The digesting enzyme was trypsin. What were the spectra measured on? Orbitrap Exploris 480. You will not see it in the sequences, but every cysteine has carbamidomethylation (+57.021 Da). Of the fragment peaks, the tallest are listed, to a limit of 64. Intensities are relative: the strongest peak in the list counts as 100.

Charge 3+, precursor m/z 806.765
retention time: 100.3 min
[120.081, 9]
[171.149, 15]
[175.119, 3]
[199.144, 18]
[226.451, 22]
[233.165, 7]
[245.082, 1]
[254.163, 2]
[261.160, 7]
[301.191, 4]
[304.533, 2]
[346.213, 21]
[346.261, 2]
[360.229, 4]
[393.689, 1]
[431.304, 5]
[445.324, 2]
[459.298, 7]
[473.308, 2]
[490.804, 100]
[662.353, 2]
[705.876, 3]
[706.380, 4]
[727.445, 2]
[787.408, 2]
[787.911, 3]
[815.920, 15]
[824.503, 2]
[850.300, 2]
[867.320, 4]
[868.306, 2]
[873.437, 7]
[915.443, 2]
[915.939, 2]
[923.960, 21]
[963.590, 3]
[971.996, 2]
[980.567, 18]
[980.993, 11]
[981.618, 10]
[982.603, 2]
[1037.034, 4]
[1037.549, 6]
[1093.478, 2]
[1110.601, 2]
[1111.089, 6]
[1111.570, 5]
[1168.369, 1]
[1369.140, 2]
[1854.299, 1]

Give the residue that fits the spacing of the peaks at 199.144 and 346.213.
Between the peaks lies a gap of 147.069, matching phenylalanine (F), for which the residue mass is 147.068.

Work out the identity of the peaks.
| m/z | ion |
|---|---|
| 120.081 | imm(F) |
| 171.149 | a2 |
| 175.119 | y1 |
| 199.144 | b2 |
| 233.165 | int FL-CO |
| 254.163 | int PR |
| 261.160 | int FL |
| 346.213 | b3 |
| 360.229 | int VFL |
| 431.304 | a4 |
| 459.298 | b4 |
| 490.804 | y9(2+) |
| 705.876 | y14(2+) |
| 706.380 | y14(2+)+i |
| 727.445 | y7 |
| 787.408 | y15(2+) |
| 787.911 | y15(2+)+i |
| 815.920 | y16(2+) |
| 873.437 | y17(2+) |
| 915.443 | y18-NH3(2+) |
| 915.939 | y18-NH3(2+)+i |
| 923.960 | y18(2+) |
| 1037.034 | y20(2+) |

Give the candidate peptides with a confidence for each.
VVFLITDGYSNGGDPRPIAASLR
Certainty: 0.99